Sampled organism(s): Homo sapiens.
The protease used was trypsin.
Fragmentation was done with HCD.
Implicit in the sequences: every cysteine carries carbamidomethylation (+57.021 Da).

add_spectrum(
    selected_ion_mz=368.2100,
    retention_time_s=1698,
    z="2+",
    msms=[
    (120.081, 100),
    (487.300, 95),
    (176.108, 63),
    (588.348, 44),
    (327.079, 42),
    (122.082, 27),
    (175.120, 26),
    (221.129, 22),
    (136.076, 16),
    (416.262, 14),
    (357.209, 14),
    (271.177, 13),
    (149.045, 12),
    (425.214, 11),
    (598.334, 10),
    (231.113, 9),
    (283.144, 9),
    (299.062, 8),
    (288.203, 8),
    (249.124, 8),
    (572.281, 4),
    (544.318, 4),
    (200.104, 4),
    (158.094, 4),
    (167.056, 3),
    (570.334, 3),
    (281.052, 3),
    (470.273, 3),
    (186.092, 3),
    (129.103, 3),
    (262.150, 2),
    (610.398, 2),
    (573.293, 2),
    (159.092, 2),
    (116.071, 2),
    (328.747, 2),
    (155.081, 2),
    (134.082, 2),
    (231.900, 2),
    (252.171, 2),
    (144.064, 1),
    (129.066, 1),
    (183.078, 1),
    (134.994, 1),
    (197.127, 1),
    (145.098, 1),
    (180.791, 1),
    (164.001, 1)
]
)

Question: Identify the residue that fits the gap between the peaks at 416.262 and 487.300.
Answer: Gap 71.038: alanine (A), residue mass 71.037.

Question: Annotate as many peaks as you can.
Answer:
ion	m/z
Imm-F	120.081
y1-17	158.094
y1	175.120
internal AQ	200.104
a2	221.129
b2-18	231.113
b2	249.124
y2-17	271.177
y2	288.203
y3	416.262
y4-17	470.273
y4	487.300
y5-18	570.334
y5	588.348

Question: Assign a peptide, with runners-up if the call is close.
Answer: FTAQIR
Estimated confidence: 0.85
Alternatives: FTAQLR, probability 0.15

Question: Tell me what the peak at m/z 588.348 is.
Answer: mz=588.348; ion=y5; description=the last 5 residues (TAQIR), charge 1+

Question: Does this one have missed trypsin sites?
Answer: No missed cleavages.

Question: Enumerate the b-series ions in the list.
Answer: b2.

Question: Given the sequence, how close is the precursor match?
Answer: From the calculated m/z, 368.2110, an error of -2.8 ppm follows.